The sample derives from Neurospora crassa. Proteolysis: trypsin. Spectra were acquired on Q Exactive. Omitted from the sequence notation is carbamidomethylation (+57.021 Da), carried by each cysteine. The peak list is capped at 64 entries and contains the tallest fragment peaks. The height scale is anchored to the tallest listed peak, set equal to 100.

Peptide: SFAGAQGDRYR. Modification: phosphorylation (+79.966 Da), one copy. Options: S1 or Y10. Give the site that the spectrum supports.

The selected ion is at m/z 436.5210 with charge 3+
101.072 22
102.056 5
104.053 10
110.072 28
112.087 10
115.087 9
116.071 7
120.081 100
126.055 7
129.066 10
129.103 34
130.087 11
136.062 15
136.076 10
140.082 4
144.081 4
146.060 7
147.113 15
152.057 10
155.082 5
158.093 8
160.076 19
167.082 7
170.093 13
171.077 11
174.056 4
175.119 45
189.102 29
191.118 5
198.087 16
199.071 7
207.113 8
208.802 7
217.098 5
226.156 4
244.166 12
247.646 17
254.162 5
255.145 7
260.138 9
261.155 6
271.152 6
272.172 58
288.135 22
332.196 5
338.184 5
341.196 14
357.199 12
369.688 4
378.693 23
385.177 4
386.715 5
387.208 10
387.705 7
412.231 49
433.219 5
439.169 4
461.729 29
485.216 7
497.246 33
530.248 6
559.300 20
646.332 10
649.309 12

On the basis of y3 2+ at 247.646, y8 2+ at 461.729 and y9 2+ at 497.246, the site that fits is S1, not Y10. The location is S1: S[Phospho]FAGAQGDRYR.

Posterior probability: 99%
Peaks accounted for: [(101.072, "immonium Q"), (112.087, "immonium R-NH3"), (120.081, "immonium F"), (136.076, "immonium Y"), (158.093, "y1-NH3"), (175.119, "y1"), (217.098, "b2-H3PO4"), (247.646, "y3 2+"), (288.135, "b3-H3PO4"), (338.184, "y2"), (433.219, "y7 2+"), (461.729, "y8 2+"), (497.246, "y9 2+"), (649.309, "y5-NH3")]